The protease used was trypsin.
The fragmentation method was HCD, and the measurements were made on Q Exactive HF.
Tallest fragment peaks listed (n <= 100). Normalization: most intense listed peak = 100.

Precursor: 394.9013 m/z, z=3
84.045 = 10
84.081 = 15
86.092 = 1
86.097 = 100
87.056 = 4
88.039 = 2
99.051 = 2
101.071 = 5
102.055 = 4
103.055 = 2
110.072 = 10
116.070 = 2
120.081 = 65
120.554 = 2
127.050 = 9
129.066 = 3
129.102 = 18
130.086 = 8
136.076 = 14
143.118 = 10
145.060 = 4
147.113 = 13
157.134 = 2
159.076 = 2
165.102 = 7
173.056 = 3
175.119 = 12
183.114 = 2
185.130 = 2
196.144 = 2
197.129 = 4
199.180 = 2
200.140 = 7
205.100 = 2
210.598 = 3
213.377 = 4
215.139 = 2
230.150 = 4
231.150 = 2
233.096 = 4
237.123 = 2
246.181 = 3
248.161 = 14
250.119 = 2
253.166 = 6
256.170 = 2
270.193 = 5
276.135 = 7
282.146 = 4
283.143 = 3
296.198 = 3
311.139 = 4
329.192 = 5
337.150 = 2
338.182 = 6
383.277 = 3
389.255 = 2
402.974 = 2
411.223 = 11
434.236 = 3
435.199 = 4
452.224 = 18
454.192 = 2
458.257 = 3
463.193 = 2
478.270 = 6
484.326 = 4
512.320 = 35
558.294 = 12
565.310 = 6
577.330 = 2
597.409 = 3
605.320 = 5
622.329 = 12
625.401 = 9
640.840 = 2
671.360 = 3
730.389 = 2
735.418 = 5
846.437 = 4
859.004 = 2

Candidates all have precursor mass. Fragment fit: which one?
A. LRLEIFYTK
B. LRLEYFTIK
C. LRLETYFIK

Answer: A, LRLEIFYTK. Matches (b and y ions) = 8 for A, 4 for B and 4 for C.

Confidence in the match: 99%
Identified fragments:
147.113: y1
248.161: y2
411.223: y3
558.294: y4
270.193: b2
383.277: b3
512.320: b4
625.401: b5
129.102: y1-H2O
130.086: y1-NH3
230.150: y2-H2O
116.070: y2-NH3++
253.166: b2-NH3
484.326: a4
597.409: a5
283.143: internal-FY-CO
311.139: internal-FY
84.045: imm E-H2O
84.081: imm K-NH3
86.097: imm L/I
102.055: imm E
120.081: imm F
136.076: imm Y